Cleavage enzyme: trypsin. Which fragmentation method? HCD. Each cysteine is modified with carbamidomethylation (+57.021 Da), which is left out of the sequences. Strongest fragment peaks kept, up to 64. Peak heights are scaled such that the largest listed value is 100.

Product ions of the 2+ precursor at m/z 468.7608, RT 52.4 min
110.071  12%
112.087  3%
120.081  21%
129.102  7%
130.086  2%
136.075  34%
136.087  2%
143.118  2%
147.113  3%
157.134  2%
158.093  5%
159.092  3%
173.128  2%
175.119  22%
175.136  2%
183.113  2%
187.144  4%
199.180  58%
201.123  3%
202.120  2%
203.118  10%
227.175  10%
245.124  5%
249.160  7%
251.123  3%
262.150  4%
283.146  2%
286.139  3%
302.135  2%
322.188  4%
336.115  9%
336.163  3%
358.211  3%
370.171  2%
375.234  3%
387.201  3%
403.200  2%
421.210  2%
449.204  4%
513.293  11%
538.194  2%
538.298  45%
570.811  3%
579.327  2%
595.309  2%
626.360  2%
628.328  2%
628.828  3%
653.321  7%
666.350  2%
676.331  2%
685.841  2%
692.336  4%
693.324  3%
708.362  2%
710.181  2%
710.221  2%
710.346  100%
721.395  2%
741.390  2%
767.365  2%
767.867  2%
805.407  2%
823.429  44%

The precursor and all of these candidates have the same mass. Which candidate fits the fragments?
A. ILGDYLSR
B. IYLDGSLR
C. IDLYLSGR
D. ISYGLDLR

A - ILGDYLSR. Series b and y, matched ions: 8 for A, 3 for B, 3 for C and 4 for D.

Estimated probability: 0.99
Ion assignments:
m/z 710.346: y6
m/z 199.180: a2
m/z 538.298: y4
m/z 823.429: y7
m/z 136.075: immonium Y
m/z 175.119: y1
m/z 227.175: b2
m/z 336.115: internal-GDY
m/z 653.321: y5
m/z 245.124: y2-NH3
m/z 158.093: y1-NH3
m/z 692.336: y6-H2O
m/z 449.204: internal-LGDY
m/z 262.150: y2
m/z 286.139: internal-LGD
m/z 358.211: y3-NH3
m/z 201.123: internal-LS
m/z 375.234: y3
m/z 693.324: y6-NH3
m/z 112.087: immonium R-NH3
m/z 173.128: internal-LS-CO
m/z 183.113: internal-LS-H2O